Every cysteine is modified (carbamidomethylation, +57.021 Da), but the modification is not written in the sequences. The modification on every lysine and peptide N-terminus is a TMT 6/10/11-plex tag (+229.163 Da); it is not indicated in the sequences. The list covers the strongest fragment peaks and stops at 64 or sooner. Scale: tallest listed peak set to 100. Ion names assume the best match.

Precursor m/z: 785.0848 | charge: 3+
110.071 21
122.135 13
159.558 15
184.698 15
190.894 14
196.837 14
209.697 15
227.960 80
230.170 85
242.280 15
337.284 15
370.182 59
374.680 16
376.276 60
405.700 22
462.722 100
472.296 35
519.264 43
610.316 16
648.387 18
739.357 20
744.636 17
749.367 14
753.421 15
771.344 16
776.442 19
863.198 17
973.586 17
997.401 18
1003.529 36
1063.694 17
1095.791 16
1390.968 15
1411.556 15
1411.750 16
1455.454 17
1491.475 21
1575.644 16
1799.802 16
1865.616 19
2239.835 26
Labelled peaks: 376.276 [y1 +K], 648.387 [y4 +NGT], 1003.529 [y7 +PEE], 739.357 [b4], 370.182 [b4^2], 405.700 [b5^2 +A], 462.722 [b6^2 +N], 519.264 [b7^2 +L], 610.316 [b9-18^2], 110.071 [imm. H], 230.170 [cleaved tag]
Proposed sequence: NEEHANLVTLPEENGTK
Chance of being right: 0.90
Molecular formula: C95[13C]8H167N25[15N]2O35
Calculated mass: 2352.2327 Da
Error: -0.1 ppm
Explained intensity: 46%
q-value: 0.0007
Precursor neutral mass: 2352.233 Da
Order not shown by the fragments: N1-H4, V8-L10, P11-E13, N14-T16

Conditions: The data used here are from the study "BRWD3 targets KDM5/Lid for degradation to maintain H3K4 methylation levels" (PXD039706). Species of origin: Drosophila melanogaster. Experimental condition: material: embryos; time: 18-24 h after egg laying; extract: anti-HA immunoprecipitation; mixed conditions: BRWD3-HA IP and Oregon-R control IP, 3 replicates each. Protease used: trypsin. Instrument: Orbitrap Fusion, HCD.